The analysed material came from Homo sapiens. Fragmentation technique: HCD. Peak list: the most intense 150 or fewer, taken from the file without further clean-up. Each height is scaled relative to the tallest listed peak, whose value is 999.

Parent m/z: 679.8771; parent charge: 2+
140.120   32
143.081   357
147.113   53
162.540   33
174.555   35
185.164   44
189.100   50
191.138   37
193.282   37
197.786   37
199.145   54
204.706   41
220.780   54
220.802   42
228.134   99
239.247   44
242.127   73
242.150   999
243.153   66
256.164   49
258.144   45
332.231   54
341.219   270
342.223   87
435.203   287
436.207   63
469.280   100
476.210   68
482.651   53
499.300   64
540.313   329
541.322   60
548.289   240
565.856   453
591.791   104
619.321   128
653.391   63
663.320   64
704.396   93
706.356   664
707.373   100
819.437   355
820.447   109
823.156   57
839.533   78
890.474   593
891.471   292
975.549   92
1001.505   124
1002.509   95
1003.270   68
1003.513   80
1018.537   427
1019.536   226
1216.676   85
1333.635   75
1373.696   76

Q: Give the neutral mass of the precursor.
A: (m/z − 1.00728) × 2 = 1357.740 Da.

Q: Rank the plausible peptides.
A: (carb)-VVVQAISALC(cam)QK
Estimated confidence: almost certain

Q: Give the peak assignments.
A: 143.081 b1, 147.113 y1, 199.145 int. VV, 228.134 int. VQ, 242.150 b2, 243.153 b2 isotope, 258.144 y2-NH3, 341.219 b3, 342.223 b3 isotope, 435.203 y3, 436.207 y3 isotope, 469.280 b4, 540.313 b5, 541.322 b5 isotope, 548.289 y4, 619.321 y5, 653.391 b6, 706.356 y6, 819.437 y7, 820.447 y7 isotope, 890.474 y8, 891.471 y8 isotope, 1001.505 y9-NH3, 1002.509 y9-NH3 isotope, 1003.513 y9-NH3 2nd isotope, 1018.537 y9, 1019.536 y9 isotope, 1216.676 y11

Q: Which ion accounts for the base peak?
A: m/z 242.150 is b2: the first 2 residues (VV), charge 1+.